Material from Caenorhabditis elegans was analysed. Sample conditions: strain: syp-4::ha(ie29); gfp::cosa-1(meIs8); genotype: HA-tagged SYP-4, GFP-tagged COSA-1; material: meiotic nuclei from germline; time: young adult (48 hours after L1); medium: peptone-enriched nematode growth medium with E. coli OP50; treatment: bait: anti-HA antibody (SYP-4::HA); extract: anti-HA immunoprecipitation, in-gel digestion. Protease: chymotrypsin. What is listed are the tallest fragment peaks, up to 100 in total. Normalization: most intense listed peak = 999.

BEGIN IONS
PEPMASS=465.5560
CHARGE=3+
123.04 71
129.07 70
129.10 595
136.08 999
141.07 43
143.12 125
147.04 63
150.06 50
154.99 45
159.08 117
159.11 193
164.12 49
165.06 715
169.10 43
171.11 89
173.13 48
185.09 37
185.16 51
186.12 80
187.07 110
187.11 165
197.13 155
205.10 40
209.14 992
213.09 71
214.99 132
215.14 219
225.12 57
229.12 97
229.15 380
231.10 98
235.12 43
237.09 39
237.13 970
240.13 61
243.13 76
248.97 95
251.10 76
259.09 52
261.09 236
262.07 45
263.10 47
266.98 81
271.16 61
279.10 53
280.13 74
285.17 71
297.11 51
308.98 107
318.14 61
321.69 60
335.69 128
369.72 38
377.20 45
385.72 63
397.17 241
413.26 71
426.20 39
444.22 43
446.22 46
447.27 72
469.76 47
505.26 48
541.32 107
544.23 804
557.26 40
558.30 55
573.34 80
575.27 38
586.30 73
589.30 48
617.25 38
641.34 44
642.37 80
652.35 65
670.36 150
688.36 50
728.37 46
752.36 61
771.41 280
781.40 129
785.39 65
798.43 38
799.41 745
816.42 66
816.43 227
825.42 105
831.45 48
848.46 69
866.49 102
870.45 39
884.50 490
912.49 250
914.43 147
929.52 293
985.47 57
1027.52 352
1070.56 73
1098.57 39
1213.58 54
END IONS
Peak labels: b2 = 129.07; immonium Y = 136.08; b5++ = 271.16; y2-H2O = 279.10; b3 = 285.17; y2 = 297.11; b6++ = 335.69; b4 = 413.26; b9-H2O++ = 505.26; b5 = 541.32; a6 = 642.37; b6-H2O = 652.35; b6 = 670.36; a7 = 771.41; b7-H2O = 781.40; b7 = 799.41; a8 = 884.50; b8 = 912.49; b9 = 1027.52; a10 = 1070.56; b10 = 1098.57; b11 = 1213.58
Best hit: AGRKQEEIDADY (prob. 99%)
Chemical formula: C58H91N17O23 | Backbone bonds with an ion: 10 of 11 | Protein match: DUF1014-domain-containing protein (CELE_Y41D4B.11, Q95Y11) | Protein's organism: Caenorhabditis elegans | Precursor neutral mass: 1393.646 Da | Residues whose order the peaks leave open: A1-G2